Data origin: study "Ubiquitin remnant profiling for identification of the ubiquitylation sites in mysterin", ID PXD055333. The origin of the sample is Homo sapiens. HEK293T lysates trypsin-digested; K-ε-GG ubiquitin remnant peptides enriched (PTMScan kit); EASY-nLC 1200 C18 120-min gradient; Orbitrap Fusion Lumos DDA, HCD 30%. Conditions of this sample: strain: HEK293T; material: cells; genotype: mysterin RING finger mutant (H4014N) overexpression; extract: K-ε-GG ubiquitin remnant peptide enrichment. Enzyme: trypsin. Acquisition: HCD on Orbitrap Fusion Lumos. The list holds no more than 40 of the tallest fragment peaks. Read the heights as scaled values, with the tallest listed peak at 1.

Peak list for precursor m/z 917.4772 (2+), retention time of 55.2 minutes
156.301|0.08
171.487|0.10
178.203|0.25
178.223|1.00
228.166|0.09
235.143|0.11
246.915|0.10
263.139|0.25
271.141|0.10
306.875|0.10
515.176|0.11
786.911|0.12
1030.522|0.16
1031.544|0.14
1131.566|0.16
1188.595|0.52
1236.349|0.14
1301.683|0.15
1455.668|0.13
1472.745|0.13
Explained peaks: y9 at 1030.522 | y10 +T at 1131.566 | y11 +G at 1188.595 | y12 +L at 1301.683 | y14 +GN at 1472.745 | b2 +VY at 263.139 | a2 at 235.143 | int(VGN) at 271.141
Proposed peptides:
* VYVGNLGTGAGK(gg)GELER (prob. 90%)
Mods: a diglycine remnant of ubiquitin on K12
Matched intensity: 40%
From protein: Serine/arginine-rich splicing factor 7 (SRSF7, Q16629)
Protein positions: 13-29
Species: Homo sapiens
Observed mass: 1832.940 Da